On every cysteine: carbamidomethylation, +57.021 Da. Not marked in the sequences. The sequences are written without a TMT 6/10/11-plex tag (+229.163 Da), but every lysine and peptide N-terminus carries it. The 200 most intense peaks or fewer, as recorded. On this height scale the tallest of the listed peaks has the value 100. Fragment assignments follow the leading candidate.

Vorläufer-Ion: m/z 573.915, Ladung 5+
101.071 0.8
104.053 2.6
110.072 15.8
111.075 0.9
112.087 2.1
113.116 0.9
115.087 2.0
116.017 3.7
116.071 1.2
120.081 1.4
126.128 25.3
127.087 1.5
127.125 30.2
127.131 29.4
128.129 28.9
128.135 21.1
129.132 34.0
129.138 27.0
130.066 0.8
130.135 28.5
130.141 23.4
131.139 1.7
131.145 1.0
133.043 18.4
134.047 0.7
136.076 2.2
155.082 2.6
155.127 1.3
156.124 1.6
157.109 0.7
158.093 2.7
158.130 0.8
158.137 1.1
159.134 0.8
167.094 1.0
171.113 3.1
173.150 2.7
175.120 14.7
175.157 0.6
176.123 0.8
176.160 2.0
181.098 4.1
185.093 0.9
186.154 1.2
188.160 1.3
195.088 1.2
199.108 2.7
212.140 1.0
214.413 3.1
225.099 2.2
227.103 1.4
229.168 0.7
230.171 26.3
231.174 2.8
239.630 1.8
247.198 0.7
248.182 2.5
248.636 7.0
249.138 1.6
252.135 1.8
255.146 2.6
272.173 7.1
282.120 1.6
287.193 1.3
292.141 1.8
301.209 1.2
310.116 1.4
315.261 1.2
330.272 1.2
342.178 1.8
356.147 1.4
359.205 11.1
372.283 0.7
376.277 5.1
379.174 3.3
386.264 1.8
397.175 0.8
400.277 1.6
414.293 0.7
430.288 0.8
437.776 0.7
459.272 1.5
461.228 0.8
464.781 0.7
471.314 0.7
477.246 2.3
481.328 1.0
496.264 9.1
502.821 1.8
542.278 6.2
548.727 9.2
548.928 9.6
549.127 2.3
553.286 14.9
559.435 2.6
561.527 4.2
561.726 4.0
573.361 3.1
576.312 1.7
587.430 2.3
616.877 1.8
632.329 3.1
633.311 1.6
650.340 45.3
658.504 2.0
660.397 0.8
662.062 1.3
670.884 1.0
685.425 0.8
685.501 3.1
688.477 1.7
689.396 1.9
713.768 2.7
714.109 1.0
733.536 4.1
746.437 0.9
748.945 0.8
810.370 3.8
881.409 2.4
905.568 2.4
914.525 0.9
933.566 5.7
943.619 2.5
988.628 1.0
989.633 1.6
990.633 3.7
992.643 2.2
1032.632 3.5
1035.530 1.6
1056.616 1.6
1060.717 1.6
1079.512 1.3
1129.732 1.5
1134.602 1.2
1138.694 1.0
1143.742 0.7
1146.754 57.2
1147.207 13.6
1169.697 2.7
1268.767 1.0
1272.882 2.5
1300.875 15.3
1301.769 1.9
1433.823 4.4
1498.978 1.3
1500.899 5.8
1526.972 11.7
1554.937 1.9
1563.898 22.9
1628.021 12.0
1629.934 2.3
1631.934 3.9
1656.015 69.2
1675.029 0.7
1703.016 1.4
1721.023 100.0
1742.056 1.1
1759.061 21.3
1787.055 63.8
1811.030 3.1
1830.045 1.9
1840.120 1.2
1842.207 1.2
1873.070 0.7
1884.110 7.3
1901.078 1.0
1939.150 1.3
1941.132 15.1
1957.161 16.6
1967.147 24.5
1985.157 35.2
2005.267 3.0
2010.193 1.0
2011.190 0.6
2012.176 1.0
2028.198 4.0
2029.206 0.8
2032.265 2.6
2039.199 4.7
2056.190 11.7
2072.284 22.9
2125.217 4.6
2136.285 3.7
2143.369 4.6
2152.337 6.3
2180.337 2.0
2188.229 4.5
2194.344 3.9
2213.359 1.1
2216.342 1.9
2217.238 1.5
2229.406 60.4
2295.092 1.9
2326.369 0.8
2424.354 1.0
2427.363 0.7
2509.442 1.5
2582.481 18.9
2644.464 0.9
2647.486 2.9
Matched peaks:
ion	m/z
y1	175.12
y2	272.17
y3	359.21
y4	496.26
y4 2+	248.64
y5	553.29
y6	650.34
y7	810.37
y8	881.41
y10	1079.51
b1	287.19
b2	400.28
b4	943.62
b5	1300.88
b7	1526.97
b8	1656.02
b9	1787.06
b10	1884.11
b11	1985.16
b12	2056.19
y1-H2O	157.11
y1-NH3	158.09
y2-NH3	255.15
y3-NH3	342.18
y4-H2O 2+	239.63
y6-H2O	632.33
y6-NH3	633.31
y7-NH3 2+	397.18
b11-H2O	1967.15
a2	372.28
a5	1272.88
a7	1498.98
a8	1628.02
a9	1759.06
a11	1957.16
a12	2028.20
int(GHS)	282.12
int(PGH)	292.14
int(PEE)	356.15
int(PGHS)	379.17
imm. M	104.05
imm. H	110.07
imm. R-NH3	112.09
imm. C(cam)	133.04
whole tag	230.17
reporter	126.13
reporter	127.13
reporter	127.13
reporter	128.13
reporter	128.14
reporter	129.13
reporter	129.14
reporter	130.14
reporter	130.14
reporter	131.14
reporter	131.15
imm. H isotope	111.08
imm. C(cam) isotope	134.05
y1 isotope	176.12
whole tag isotope	231.17
y4 2+ isotope	249.14
a12 isotope	2029.21
Sequences that fit:
1. GIWKKPEEMPTACPGHSPR, secure
PTMs: only the fixed ones | Elemental formula: C119[13C]12H208N31[15N]3O33S2 | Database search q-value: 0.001 | From protein: SWI/SNF-related matrix-associated actin-dependent regulator of chromatin subfamily A-like protein 1 (SMARCAL1, Q9NZC9) | Protein positions: 96-114 | Observed mass: 2864.539 Da

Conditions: Sampled organism(s): Homo sapiens. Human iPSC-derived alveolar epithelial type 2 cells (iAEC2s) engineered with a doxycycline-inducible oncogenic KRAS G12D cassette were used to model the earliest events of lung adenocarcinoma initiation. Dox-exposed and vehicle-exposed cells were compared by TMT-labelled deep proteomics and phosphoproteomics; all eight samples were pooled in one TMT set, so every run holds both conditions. Proteins were digested with trypsin. The mass spectrometer was Q Exactive HF-X. Processing: isotope clusters collapsed and converted to charge 1; other peaks left as measured.